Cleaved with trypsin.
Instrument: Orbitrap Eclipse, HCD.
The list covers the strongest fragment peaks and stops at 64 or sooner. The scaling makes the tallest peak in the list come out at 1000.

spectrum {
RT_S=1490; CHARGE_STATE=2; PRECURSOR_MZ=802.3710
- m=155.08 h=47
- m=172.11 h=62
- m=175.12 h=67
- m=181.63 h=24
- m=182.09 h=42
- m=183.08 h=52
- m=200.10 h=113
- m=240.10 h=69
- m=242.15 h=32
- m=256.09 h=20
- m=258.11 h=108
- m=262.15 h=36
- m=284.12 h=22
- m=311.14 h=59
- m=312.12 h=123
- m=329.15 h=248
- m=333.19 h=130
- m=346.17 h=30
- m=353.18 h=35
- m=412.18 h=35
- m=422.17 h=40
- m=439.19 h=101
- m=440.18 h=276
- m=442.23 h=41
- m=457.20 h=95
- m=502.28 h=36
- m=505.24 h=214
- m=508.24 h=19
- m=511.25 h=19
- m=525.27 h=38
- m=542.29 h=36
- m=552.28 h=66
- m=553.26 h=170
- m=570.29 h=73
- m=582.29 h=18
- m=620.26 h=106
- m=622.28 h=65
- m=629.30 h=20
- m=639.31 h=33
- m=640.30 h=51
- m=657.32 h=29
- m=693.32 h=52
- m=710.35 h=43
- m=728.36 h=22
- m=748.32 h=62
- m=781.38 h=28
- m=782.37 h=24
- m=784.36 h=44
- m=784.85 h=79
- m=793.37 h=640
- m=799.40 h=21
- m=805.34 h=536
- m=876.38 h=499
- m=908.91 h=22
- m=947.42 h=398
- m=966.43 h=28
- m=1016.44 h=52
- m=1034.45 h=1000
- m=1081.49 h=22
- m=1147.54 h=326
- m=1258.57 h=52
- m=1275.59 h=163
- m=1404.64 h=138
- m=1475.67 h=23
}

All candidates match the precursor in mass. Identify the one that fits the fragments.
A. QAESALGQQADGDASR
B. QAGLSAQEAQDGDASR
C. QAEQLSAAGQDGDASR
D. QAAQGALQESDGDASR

Option C.

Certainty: high
Fragment annotation: 172.11 -> a2, 175.12 -> y1, 182.09 -> b2-H2O, 183.08 -> b2-NH3, 200.10 -> b2, 240.10 -> internal EQ-H2O, 242.15 -> internal QL, 258.11 -> internal EQ, 262.15 -> y2, 311.14 -> b3-H2O, 312.12 -> b3-NH3, 329.15 -> b3, 333.19 -> y3, 439.19 -> b4-H2O, 440.18 -> b4-NH3, 442.23 -> internal AEQL, 457.20 -> b4, 505.24 -> y5, 542.29 -> a5, 552.28 -> b5-H2O, 553.26 -> b5-NH3, 570.29 -> b5, 620.26 -> y6, 629.30 -> y13-H2O 2+, 639.31 -> b6-H2O, 640.30 -> b6-NH3, 657.32 -> b6, 710.35 -> b7-H2O, 728.36 -> b7, 748.32 -> y7, 781.38 -> b8-H2O, 782.37 -> b8-NH3, 793.37 -> prec-H2O 2+, 799.40 -> b8, 805.34 -> y8, 876.38 -> y9, 947.42 -> y10, 1016.44 -> y11-H2O, 1034.45 -> y11, 1081.49 -> b11-H2O, 1147.54 -> y12, 1258.57 -> y13-NH3, 1275.59 -> y13, 1404.64 -> y14, 1475.67 -> y15